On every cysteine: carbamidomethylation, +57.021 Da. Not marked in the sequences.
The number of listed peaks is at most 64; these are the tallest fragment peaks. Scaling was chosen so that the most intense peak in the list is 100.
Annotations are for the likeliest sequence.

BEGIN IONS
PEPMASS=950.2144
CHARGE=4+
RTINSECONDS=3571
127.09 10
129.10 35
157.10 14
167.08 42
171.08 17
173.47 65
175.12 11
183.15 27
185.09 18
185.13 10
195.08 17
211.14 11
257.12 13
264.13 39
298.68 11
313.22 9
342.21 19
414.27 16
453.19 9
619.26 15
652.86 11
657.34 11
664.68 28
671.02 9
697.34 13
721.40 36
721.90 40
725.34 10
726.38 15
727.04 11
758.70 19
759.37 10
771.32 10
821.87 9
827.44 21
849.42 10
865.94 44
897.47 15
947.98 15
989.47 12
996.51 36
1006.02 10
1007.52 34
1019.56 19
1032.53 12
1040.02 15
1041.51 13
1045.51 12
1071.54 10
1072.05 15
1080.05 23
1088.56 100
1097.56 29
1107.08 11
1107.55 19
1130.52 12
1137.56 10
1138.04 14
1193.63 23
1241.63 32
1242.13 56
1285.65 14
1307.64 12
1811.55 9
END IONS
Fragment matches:
mz,ion
175.12,y1
298.68,y5^2
1019.56,y10
652.86,y13^2
721.40,y14^2
827.44,y16^2
1045.51,y20^2
697.34,y20^3
1137.56,y22^2
758.70,y22^3
185.13,b2
313.22,b3
414.27,b4
1130.52,b10
989.47,b19^2
897.47,y18-98^2
947.98,y19-98^2
996.51,y20-98^2
1040.02,y21-98^2
1088.56,y22-98^2
1193.63,y24-98^2
1285.65,y26-98^2
1032.53,b10-98
657.34,b13-98^2
721.90,y14^2 isotope
Proposed peptide: IAKTPS(ph)PPEEPSPLPSPTAS(ph)PN(deam)HTLAPASPAPARPR
Confidence: 0.90
Mods: phosphorylation on S6, phosphorylation on S20 and deamidation on N22 | Chemical formula: C161H259N45O57P2 | Theoretical neutral mass: 3796.8227 Da | Precursor error: +1.5 ppm | Cleavages seen: 13 of 35 | Protein match: Amphiphysin (AMPH, P49418) | Species: Homo sapiens | Neutral mass: 3796.828 Da | Order not shown by the fragments: I1-A2, P5-E10, P11-L14, P15-S16, P17-A19, P21-N22, T24-A26, P27-A31, P32-P35

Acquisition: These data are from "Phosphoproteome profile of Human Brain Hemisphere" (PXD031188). The biological material was derived from Homo sapiens. Tissue lysis with protease/phosphatase inhibitors, DTT/iodoacetamide, trypsin digestion, desalting, TiO2 phosphopeptide enrichment; label-free LC-MS/MS on Orbitrap Fusion, MaxQuant analysis. Digestion enzyme: trypsin. Fragment spectra were generated by HCD and measured on Orbitrap Fusion.